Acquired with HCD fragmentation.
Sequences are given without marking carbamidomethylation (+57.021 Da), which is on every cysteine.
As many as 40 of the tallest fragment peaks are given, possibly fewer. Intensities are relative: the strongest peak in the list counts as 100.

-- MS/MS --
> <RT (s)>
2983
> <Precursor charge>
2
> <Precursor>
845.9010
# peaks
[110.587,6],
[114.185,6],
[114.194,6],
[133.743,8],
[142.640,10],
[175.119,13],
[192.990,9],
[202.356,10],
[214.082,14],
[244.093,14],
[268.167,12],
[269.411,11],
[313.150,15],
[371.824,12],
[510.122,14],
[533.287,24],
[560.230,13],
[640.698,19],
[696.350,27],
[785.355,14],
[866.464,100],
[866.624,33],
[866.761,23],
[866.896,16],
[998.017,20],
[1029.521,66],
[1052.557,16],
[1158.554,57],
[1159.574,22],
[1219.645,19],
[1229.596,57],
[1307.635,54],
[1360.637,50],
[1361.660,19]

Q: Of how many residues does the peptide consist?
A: A total of 16 residues.

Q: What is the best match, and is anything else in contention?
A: GSSVMAEYGLYGAMVR
Reliability: very strong

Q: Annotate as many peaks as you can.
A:
  175.119 y1
  214.082 b3-18
  313.150 b4-18
  533.287 y5
  696.350 y6
  866.464 y8
  1029.521 y9
  1158.554 y10
  1229.596 y11
  1360.637 y12

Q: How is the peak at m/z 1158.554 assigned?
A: For m/z 1158.554, the assignment is y10: the last 10 residues (EYGLYGAMVR), charge 1+.

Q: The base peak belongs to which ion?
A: The peak at m/z 866.464 is the ion y8, which here means the last 8 residues (GLYGAMVR), charge 1+.